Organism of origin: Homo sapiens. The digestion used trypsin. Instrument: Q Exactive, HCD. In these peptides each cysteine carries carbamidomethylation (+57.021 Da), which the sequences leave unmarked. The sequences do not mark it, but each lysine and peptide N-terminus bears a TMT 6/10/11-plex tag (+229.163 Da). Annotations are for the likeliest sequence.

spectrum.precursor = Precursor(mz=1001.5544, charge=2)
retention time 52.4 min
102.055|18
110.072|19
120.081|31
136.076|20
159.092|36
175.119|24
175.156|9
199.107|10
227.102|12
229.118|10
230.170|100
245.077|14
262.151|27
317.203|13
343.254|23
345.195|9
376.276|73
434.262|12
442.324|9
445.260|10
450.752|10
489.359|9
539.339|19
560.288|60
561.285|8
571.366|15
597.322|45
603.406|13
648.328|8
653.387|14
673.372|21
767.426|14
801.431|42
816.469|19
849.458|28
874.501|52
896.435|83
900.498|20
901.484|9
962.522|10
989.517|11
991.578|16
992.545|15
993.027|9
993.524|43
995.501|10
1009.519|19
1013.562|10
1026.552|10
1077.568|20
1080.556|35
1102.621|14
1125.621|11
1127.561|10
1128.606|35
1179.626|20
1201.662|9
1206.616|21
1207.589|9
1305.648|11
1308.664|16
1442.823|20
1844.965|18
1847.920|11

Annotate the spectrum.
175.119 = y_1, 262.151 = y_2, 648.328 = y_6, 874.501 = y_8, 989.517 = y_9, 1102.621 = y_10, 1442.823 = y_13, 317.203 = b_1, 445.260 = b_2, 560.288 = b_3, 673.372 = b_4, 801.431 = b_5, 900.498 = b_6, 1128.606 = b_8, 992.545 = precursor-H2O^2, 102.055 = Imm-E, 230.170 = intact tag

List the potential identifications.
SQDLQVIDLLTVGESR [0.99]

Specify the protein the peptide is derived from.
Thrombospondin-3 (THBS3, P49746), residues 22 to 37.

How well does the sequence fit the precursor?
Taking 1001.5545 as the calculated m/z, the error equals -0.1 ppm.

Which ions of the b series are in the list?
b1, b2, b3, b4, b5, b6 and b8.